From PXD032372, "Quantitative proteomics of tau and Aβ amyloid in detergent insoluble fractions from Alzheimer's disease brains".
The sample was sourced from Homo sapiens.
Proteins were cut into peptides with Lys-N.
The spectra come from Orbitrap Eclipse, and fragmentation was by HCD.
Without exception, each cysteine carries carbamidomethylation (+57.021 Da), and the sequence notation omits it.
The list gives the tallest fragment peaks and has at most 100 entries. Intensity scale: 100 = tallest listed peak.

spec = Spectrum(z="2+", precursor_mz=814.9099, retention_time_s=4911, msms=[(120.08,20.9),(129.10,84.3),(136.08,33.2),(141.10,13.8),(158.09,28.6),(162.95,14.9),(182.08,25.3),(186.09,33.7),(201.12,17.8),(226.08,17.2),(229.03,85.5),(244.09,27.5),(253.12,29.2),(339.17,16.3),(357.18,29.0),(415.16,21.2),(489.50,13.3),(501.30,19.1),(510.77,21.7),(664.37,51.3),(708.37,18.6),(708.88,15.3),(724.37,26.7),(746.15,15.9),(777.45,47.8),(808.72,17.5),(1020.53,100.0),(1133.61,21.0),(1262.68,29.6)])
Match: KITSAYLQDIENAY
P(correct): 99%
PTMs: none | Chemical formula: C73H113N17O25 | Calculated monoisotopic mass: 1627.8094 Da | Explained intensity: 58% | Measured neutral mass: 1627.805 Da | Residues the ladder does not order: K1-A5, Q8-D9
Fragment assignments: 182.08 = y_1, 253.12 = y_2, 501.30 = b_5, 664.37 = b_6, 777.45 = b_7, 1020.53 = b_9, 510.77 = b_9^2, 1133.61 = b_10, 1262.68 = b_11, 724.37 = b_13^2, 158.09 = int NA-CO, 186.09 = int NA, 244.09 = int QD, 357.18 = int LQD, 136.08 = immonium Y